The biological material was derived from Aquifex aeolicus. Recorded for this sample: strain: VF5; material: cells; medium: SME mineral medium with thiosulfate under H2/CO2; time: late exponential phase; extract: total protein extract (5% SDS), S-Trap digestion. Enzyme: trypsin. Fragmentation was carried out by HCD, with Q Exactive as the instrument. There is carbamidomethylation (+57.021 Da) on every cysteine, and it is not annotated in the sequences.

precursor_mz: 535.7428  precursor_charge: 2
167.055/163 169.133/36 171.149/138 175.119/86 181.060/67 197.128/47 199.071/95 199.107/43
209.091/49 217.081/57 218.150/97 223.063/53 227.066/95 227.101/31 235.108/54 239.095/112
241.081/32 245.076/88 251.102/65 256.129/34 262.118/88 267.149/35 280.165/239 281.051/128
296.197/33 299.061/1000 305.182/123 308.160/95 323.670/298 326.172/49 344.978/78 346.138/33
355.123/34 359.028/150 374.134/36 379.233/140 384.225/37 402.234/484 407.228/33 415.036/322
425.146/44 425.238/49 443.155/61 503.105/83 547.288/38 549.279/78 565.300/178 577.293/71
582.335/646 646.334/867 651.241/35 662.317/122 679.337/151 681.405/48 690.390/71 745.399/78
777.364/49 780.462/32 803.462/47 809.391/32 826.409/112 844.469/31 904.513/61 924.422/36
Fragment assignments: 218.150 = y2, 305.182 = y3, 402.234 = y4, 565.300 = y5, 679.337 = y6, 826.409 = y7, 245.076 = b2, 384.225 = y4-H2O, 547.288 = y5-H2O, 662.317 = y6-NH3, 227.066 = b2-H2O, 374.134 = b3-H2O, 651.241 = b5-H2O, 217.081 = a2, 256.129 = internal-PSA
Peptide call: EDFNYPSAK
Assignment confidence: 0.99
Chemical formula: C48H67N11O17 | Calculated monoisotopic mass: 1069.4716 Da | Precursor error: -0.6 ppm | Bond coverage: 6 of 8 | From protein: Uncharacterized protein aq_711 (aq_711, O66927) | Position in protein: 115-123 | Protein's organism: Aquifex aeolicus | Precursor neutral mass: 1069.471 Da
Probable co-eluting peptide: EPVVPGAVM[Oxidation]R/2 at m/z 535.79, with 175.119 = y1, 227.101 = b2, 326.172 = b3, 425.238 = b4, 549.279 = y5, 646.334 = y6, 745.399 = y7, 844.469 = y8